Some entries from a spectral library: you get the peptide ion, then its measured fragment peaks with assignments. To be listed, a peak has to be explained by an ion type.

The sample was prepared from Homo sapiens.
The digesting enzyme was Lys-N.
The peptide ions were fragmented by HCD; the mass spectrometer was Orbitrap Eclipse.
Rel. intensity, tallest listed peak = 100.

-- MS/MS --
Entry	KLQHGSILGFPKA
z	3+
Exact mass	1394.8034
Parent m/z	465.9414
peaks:
(120.081; 100) "imm(F)"
(218.150; 18) "y2"
(226.155; 68) "internal-PK"
(315.203; 48) "y3"
(326.179; 19) "b6++"
(519.295; 22) "y5"
(541.313; 14) "b10++"
(632.375; 31) "y6"
(633.358; 14) "b6-H2O"
(651.353; 23) "b6"
(764.441; 21) "b7"
(934.550; 29) "b9"
Conf.: 99%